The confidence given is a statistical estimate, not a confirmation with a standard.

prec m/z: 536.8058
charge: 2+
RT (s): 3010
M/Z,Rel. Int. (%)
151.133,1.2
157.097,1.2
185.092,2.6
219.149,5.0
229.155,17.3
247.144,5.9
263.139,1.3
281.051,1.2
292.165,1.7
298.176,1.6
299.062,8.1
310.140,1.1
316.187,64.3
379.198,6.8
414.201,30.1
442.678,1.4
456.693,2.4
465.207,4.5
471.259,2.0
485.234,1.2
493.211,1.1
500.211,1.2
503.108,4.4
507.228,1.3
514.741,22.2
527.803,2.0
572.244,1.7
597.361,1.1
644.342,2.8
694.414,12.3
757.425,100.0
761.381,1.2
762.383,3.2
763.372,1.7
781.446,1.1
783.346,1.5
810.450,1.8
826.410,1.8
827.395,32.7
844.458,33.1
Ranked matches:
* KYSPPAISPL (confidence 99%)
Modified residues: none
Chemical formula: C51H81N11O14
Calculated mass: 1071.5964 Da
Intensity explained: 64%
Stretches of unproven order: K1-Y2, P5-A6
Assignments:
157.097: internal-SP-CO
185.092: internal-SP
229.155: y2
292.165: b2
298.176: y3-H2O
316.187: y3
379.198: b3
471.259: b9^2
527.803: prec-H2O^2
597.361: y6
644.342: b6
694.414: y7
757.425: b7
781.446: y8
844.458: b8

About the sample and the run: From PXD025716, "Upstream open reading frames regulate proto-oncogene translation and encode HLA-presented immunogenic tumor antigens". The sample is from Homo sapiens. Sample details: material: CD34-enriched hematopoietic progenitor cells from mobilized blood; clinical group: benign (no hematological malignancy); extract: HLA class I peptides (W6/32 immunoaffinity); method: nano-LC-MS/MS, Orbitrap Fusion Lumos, CID, positive. Digestion protocol: none (no protease). The fragmentation method was CID.